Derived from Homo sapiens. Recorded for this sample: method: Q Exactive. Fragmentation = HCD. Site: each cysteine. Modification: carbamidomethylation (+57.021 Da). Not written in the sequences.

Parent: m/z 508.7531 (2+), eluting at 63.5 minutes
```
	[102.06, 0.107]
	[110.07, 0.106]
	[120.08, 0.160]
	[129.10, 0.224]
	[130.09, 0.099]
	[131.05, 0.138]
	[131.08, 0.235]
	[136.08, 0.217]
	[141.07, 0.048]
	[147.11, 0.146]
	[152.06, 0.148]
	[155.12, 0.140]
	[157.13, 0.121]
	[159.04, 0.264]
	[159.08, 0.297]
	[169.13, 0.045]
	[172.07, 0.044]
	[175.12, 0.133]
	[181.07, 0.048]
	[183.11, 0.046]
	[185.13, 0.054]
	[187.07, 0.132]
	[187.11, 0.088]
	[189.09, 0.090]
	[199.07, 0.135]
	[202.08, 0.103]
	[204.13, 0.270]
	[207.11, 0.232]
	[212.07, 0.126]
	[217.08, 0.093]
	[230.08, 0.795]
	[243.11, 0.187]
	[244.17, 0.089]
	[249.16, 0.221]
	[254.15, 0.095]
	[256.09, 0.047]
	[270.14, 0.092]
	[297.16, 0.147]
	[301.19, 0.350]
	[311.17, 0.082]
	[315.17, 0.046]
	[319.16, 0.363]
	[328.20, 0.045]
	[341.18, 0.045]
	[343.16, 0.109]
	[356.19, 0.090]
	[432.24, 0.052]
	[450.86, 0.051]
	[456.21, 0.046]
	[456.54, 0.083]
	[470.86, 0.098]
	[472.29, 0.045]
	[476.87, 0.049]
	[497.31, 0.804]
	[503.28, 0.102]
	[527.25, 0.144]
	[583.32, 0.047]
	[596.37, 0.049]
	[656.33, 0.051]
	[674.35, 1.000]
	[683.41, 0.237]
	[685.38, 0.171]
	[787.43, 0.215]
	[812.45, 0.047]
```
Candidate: (carb)-DALGNAIDGK, probability 0.99
Theoretical neutral mass: 1015.4934 Da; Precursor mass error: -1.8 ppm; Matched intensity: 44%; Bonds covered: 8 of 9; Protein's organism: Homo sapiens; Stretches of unproven order: G4-N5
Ions assigned:
- y1, 147.11
- y2, 204.13
- y3, 319.16
- y4, 432.24
- y5, 503.28
- y7, 674.35
- y8, 787.43
- b1, 159.04
- b2, 230.08
- b3, 343.16
- y1-H2O, 129.10
- y1-NH3, 130.09
- y2-NH3, 187.11
- y7-H2O, 656.33
- b2-H2O, 212.07
- a1, 131.05
- a2, 202.08
- a3, 315.17
- internal-GNA, 243.11
- internal-ALGN, 356.19